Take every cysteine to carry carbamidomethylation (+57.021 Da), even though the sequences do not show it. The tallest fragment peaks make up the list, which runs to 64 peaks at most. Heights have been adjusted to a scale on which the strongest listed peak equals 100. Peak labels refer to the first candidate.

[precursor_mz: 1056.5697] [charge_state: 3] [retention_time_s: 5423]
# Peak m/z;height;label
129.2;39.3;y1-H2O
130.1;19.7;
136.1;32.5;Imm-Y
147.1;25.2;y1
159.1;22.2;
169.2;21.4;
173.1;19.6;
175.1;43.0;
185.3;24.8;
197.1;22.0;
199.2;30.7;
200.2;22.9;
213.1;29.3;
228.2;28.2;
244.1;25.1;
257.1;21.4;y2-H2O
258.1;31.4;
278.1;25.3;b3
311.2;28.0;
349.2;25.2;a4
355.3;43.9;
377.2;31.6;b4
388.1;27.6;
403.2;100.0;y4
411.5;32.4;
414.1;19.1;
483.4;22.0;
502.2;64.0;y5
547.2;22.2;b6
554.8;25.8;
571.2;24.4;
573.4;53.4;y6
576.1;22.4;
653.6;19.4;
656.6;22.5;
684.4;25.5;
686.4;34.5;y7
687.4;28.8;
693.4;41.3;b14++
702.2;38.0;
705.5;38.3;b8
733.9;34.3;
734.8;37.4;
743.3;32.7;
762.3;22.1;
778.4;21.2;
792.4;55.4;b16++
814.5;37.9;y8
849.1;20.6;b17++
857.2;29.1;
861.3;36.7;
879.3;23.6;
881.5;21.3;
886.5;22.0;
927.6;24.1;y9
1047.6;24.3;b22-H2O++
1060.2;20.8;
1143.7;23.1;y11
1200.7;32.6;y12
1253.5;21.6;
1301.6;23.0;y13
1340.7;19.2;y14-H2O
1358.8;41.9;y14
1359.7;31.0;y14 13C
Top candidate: GGYVLGGTPEKNPDVVIIGTGSELQLAVGAQK
Posterior probability: 99%
PTMs: none | Monoisotopic mass: 3166.6874 Da | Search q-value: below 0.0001 | Taxon: Mycolicibacterium smegmatis | Stretches of unproven order: G1-Y3, L5-G6, G7-T8, P9-D14, S22-E23, G29-Q31

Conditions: Derived from Mycolicibacterium smegmatis. Digestion enzyme: trypsin. The mass spectrometer was Orbitrap Fusion. Fragments were measured at unit resolution, so match them within 0.5 m/z.